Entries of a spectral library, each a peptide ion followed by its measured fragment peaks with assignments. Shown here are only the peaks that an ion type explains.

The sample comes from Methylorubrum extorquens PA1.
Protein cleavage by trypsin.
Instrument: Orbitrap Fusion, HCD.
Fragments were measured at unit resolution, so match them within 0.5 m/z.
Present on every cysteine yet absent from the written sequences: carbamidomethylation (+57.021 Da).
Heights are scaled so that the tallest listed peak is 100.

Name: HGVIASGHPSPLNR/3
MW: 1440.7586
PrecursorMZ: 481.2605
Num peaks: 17
110.25 67 immonium H
157.11 40 y(1)-H2O
167.10 14 a(2)
175.19 45 y(1)
195.00 18 b(2)
276.19 15 b(3)-H2O
294.01 17 b(3) or y(5) 2+
380.64 31 b(8) 2+
407.32 17 b(4)
499.24 53 y(4)
500.24 20 y(4) isotope
575.00 19 y(11) 2+
586.32 71 y(5)
587.33 27 y(5) isotope
622.25 39 b(7)
683.43 100 y(6)
684.46 57 y(6) isotope
Confidence in the match: 99%

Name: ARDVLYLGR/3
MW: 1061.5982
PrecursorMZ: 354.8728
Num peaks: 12
136.18 100 immonium Y
172.20 13 b(3) 2+
175.09 53 y(1)
232.06 34 y(2)
343.08 67 b(3)
345.18 58 y(3)
349.10 21 parent-H2O 3+
442.23 55 b(4)
443.18 16 b(4) isotope
508.33 52 y(4)
509.30 23 y(4) isotope
555.46 35 b(5)
Confidence in the match: 98%

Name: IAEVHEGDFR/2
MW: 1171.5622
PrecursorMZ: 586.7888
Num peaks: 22
110.24 5 immonium H
157.17 18 a(2) or y(1)-H2O
175.09 9 y(1)
185.13 27 b(2)
314.13 21 b(3)
322.18 100 y(2)
380.80 40 y(6) 2+
413.40 9 b(4)
430.22 16 y(7) 2+
530.36 26 y(9) 2+
550.43 6 b(5)
623.36 26 y(5)
624.27 5 y(5) isotope
679.33 5 b(6)
760.39 52 y(6)
761.31 7 y(6) isotope
833.47 4 b(8)-H2O
851.48 40 b(8)
852.42 5 b(8) isotope
859.50 13 y(7)
860.43 6 y(7) isotope
988.54 9 y(8)
Confidence in the match: 99%

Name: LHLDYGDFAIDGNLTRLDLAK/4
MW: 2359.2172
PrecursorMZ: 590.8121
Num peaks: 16
120.16 89 immonium F
129.17 21 y(1)-H2O
130.14 24 y(1)-NH3
147.23 21 y(1)
200.24 15 y(2)-H2O
218.10 28 y(2)
331.15 28 y(3)
364.21 19 b(3)
550.90 100 y(10) 2+
573.59 17 b(10) 2+
608.39 83 y(11) 2+
664.86 76 y(12) 2+
700.78 54 y(13) 2+
716.46 39 b(13) 2+
814.40 54 b(7)
815.40 25 b(7) isotope
Confidence in the match: 98%

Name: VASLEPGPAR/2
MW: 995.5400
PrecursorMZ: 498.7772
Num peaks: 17
143.14 94 a(2)
157.19 12 y(1)-H2O
171.13 76 b(2)
175.16 25 y(1)
240.09 38 b(3)-H2O
249.23 40 y(5) 2+
258.05 34 b(3)
325.22 23 y(3)-H2O
343.16 24 y(3)
353.17 40 b(4)-H2O
400.21 14 y(4)
608.32 14 y(6)-H2O
626.46 82 y(6)
739.58 26 y(7)
826.56 100 y(8)
827.52 30 y(8) isotope
897.46 15 y(9)
Confidence in the match: 99%

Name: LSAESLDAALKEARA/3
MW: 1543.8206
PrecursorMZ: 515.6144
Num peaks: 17
173.17 30 a(2)
183.24 14 b(2)-H2O
201.12 32 b(2)
317.23 14 y(3)
401.35 10 b(4)
415.57 21 y(8) 2+
470.23 11 b(5)-H2O
572.93 55 y(11) 2+
574.39 20 y(5)
583.35 15 b(6)-H2O
637.35 26 y(12) 2+
672.75 42 y(13) 2+
687.41 21 y(6)
716.65 100 y(14) 2+
758.53 20 y(7)
829.56 36 y(8)
944.64 31 y(9)
Confidence in the match: 99%